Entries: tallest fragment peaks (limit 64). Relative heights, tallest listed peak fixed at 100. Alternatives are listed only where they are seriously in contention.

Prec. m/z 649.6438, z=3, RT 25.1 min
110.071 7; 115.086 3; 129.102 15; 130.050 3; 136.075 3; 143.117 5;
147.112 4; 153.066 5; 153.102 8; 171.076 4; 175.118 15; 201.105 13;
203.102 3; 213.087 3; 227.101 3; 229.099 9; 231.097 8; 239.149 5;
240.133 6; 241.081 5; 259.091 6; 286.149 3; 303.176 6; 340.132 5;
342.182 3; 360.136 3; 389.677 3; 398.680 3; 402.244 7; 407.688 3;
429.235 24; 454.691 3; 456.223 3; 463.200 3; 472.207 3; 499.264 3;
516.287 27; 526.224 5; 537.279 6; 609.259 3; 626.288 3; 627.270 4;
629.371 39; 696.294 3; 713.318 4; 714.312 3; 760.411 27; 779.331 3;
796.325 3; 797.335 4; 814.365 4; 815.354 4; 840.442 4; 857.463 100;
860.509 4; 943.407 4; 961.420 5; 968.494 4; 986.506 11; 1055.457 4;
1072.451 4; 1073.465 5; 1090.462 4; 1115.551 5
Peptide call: QKNGDTSTEEPMLNVQR [high]
Mods: none
Elemental formula: C78H131N25O31S
Monoisotopic mass: 1945.9164 Da
Cleavages seen: 9 of 16
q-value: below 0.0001
Organism: Homo sapiens
Precursor neutral mass: 1945.910 Da
Annotated peaks:
* 175.12 = y(1)
* 201.11 = internal PM-CO
* 203.10 = internal TE-CO
* 213.09 = internal TE-H2O
* 227.10 = internal EP
* 229.10 = internal PM
* 231.10 = internal TE
* 239.15 = b(2)-H2O
* 240.13 = b(2)-NH3
* 241.08 = internal EE-H2O
* 259.09 = internal EE
* 286.15 = y(2)-NH3
* 303.18 = y(2)
* 342.18 = internal PML
* 360.14 = internal TEE
* 402.24 = y(3)
* 407.69 = b(8)-H2O++
* 429.24 = y(7)++
* 456.22 = internal PMLN
* 472.21 = b(9)-H2O++
* 499.26 = y(4)-NH3
* 516.29 = y(4)
* 526.22 = b(5)-NH3
* 626.29 = b(6)-H2O
* 627.27 = b(6)-NH3
* 629.37 = y(5)
* 713.32 = b(7)-H2O
* 760.41 = y(6)
* 814.37 = b(8)-H2O
* 815.35 = b(8)-NH3
* 840.44 = y(7)-NH3
* 857.46 = y(7)
* 943.41 = b(9)-H2O
* 961.42 = b(9)
* 968.49 = y(8)-H2O
* 986.51 = y(8)
* 1072.45 = b(10)-H2O
* 1090.46 = b(10)
* 1115.55 = y(9)

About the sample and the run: This sample is of Homo sapiens origin. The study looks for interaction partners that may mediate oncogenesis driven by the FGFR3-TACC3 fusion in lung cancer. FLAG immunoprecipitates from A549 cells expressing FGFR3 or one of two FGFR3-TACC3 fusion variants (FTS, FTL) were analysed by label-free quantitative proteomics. Recorded for this sample: strain: A549; material: cell lysate immunoprecipitate; genotype: FGFR3 overexpression; extract: anti-FLAG immunoprecipitation. Digest: trypsin. Instrument: Orbitrap Exploris 480, HCD.